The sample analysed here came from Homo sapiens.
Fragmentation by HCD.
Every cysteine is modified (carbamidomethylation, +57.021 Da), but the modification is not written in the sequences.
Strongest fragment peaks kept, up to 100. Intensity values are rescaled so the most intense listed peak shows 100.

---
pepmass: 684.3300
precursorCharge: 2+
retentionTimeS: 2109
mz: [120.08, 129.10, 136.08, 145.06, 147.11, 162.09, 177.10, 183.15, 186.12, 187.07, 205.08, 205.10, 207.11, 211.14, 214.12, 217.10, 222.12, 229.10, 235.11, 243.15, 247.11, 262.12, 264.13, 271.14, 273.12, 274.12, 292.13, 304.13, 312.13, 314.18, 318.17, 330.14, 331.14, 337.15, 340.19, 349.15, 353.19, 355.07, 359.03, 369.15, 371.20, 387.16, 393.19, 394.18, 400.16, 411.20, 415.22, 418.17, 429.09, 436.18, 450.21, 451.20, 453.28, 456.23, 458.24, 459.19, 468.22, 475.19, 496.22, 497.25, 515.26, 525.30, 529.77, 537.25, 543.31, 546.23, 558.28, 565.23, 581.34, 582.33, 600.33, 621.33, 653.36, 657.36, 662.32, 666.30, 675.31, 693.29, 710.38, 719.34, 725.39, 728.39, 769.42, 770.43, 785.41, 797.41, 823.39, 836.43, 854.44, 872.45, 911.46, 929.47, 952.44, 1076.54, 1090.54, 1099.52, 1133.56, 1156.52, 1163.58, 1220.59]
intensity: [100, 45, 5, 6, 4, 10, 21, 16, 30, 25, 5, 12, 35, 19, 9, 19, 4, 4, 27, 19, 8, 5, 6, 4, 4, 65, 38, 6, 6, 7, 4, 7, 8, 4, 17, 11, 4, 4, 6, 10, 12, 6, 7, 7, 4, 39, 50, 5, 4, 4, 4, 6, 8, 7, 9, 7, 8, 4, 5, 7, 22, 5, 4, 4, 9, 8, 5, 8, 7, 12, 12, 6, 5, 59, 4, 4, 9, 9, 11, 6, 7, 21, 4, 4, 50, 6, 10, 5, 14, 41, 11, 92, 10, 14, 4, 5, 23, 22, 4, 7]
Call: FSGFGSGAGGKPLEG
How sure: 0.99
Next best: none close
Modified residues: none
Precursor mass error: -4.6 ppm
Matched intensity: 69%
Protein's organism: Homo sapiens
Precursor neutral mass: 1366.645 Da
Order not fixed by the main ion series: E14-G15
Labelled peaks: y2 205.08 | y3 318.17 | y4 415.22 | y5 543.31 | y6 600.33 | y7 657.36 | y8 728.39 | y9 785.41 | y10 872.45 | y11 929.47 | y12 1076.54 | y13 1133.56 | y14 1220.59 | b2 235.11 | b3 292.13 | b5 496.22 | b13 1163.58 | y2-H2O 187.07 | y5-H2O 525.30 | y6-H2O 582.33 | y8-H2O 710.38 | y10-H2O 854.44 | y11-H2O 911.46 | y11-H2O^2 456.23 | y12-H2O^2 529.77 | y13-H2O^2 558.28 | b2-H2O 217.10 | b3-H2O 274.12 | b8-H2O 693.29 | b11-H2O^2 468.22 | a2 207.11 | a3 264.13 | int(SG) 145.06 | int(GF-CO) 177.10 | int(PL-CO) 183.15 | int(GK) 186.12 | int(GF) 205.10 | int(PL) 211.14 | int(GGK) 243.15 | int(GFG) 262.12 | int(GSGA) 273.12 | int(AGGK) 314.18 | int(PLE) 340.19 | int(SGFG) 349.15 | imm. F 120.08